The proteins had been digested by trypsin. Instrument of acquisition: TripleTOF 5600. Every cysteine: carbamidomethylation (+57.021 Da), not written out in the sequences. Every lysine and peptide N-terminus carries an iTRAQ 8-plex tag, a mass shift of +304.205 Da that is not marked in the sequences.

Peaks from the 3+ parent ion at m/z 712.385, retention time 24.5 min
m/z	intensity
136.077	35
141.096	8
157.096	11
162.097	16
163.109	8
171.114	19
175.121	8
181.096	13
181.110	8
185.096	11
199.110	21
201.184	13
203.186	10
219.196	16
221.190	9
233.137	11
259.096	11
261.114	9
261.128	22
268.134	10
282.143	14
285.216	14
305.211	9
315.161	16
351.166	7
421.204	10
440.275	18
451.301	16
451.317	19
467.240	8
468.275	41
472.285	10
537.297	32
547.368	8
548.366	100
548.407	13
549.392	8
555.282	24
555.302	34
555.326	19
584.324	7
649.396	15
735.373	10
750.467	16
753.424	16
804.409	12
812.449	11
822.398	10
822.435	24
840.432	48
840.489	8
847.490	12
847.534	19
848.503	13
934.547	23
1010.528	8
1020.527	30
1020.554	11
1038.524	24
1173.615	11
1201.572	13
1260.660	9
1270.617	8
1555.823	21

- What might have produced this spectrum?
  YSPTSPTYSPTTPK (0.99)

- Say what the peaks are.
  imm(Y) at 136.077, tag ion at 305.211, a1 at 440.275, y1 at 451.317, b1 at 468.275, b2-H2O at 537.297, y2 at 548.366, b2 at 555.302, y4 at 750.467, b5-H2O at 822.435, b5 at 840.432, y5 at 847.534, y6 at 934.547, b7-H2O at 1020.527, b7 at 1038.524, b9-H2O at 1270.617

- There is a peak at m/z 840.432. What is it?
  The peak at m/z 840.432 is the ion b5, which here means the first 5 residues (YSPTS), charge 1+.

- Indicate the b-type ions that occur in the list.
  b1, b2, b5 and b7.

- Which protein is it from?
  DNA-directed RNA polymerase subunit (POLR2A, A0ABI7Y973), residues 2229 to 2242.